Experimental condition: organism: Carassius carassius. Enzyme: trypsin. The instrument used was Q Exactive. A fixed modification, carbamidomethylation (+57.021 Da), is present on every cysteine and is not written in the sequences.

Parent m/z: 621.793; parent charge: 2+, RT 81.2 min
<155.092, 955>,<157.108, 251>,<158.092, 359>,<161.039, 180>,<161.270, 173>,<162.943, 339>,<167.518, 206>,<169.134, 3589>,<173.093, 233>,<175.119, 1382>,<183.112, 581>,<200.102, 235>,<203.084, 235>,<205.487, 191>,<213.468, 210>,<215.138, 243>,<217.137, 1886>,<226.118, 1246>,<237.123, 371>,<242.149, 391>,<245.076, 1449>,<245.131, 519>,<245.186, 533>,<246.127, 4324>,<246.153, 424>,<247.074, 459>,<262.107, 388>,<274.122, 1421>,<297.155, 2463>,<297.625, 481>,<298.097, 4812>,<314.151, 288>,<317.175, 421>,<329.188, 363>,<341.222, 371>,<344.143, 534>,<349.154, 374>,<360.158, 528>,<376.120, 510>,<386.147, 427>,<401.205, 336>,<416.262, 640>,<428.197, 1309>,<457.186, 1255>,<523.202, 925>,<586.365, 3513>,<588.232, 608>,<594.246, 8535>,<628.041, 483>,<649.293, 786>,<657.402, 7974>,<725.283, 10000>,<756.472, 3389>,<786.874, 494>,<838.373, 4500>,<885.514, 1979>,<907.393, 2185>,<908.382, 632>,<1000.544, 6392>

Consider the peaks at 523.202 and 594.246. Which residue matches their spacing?
Gap 71.044: alanine (A), residue mass 71.037.

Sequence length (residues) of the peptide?
10 residues in total.

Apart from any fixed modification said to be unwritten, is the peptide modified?
No, none to report.

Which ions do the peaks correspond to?
| m/z | ion |
|---|---|
| 245.186 | y2 |
| 298.097 | b2 |
| 523.202 | b4 |
| 594.246 | b5 |
| 297.625 | b5^2 |
| 725.283 | b6 |
| 838.373 | b7 |
| 297.155 | int(PQA) |
| 386.147 | int(CPQ) |
| 428.197 | int(PQAM) |
| 457.186 | int(CPQA) |

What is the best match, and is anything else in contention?
HCPQAMICII [very high]

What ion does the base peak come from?
m/z 725.283 = b6; the first 6 residues (HCPQAM), charge 1+.

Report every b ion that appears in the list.
b2, b4, b5, b6 and b7.

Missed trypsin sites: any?
The peptide contains none.